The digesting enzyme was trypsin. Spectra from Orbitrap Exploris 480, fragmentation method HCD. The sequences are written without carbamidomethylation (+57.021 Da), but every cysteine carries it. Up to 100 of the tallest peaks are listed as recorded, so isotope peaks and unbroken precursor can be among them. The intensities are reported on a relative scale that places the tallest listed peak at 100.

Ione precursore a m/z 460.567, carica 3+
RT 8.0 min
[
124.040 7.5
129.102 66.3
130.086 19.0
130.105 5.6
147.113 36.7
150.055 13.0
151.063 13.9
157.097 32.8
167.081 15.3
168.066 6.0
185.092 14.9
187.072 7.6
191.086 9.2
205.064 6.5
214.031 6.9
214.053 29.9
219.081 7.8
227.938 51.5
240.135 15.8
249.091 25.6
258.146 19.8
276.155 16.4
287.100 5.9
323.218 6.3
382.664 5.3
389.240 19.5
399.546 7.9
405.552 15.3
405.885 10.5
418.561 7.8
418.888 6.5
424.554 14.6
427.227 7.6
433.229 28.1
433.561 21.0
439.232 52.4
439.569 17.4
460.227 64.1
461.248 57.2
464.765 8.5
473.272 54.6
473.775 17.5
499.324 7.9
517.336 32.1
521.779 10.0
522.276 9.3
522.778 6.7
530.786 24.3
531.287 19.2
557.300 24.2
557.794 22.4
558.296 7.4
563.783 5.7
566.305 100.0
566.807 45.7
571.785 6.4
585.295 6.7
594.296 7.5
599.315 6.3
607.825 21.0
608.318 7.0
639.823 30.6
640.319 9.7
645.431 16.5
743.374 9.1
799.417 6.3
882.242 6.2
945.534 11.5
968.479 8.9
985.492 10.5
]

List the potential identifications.
TM[Oxidation]ADGNEKKLEK (prob. 99%)

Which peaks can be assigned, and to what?
y1+: 147.113
y2+: 276.155
y3+: 389.240
y4+: 517.336
y5+: 645.431
y5++: 323.218
y8+: 945.534
y8++: 473.272
y9++: 530.786
y10++: 566.305
y11++: 639.823
b2+: 249.091
y1-H2O+: 129.102
y1-NH3+: 130.086
y2-H2O+: 258.146
y4-H2O+: 499.324
y8-NH3++: 464.765
y9-H2O++: 521.779
y10-H2O++: 557.300
y10-NH3++: 557.794
y11-CH4SO++: 607.825
b2-CH4SO+: 185.092
p-CH4SO+++: 439.232
int AD: 187.072
int M[Oxidation]A-CO: 191.086
int M[Oxidation]A: 219.081
int DGN: 287.100
y1-H2O+ isotope: 130.105
p-CH4SO+++ isotope: 439.569
y8++ isotope: 473.775
y9++ isotope: 531.287
y10-NH3++ isotope: 558.296
y10++ isotope: 566.807
y11++ isotope: 640.319

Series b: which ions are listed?
b2.

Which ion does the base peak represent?
m/z 566.305 corresponds to y10++, i.e. the last 10 residues (ADGNEKKLEK), charge 2+.

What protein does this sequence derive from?
14-3-3 protein eta (Ywhah, P68510, Mus musculus), residues 70 to 81 (shared; other genes: 1).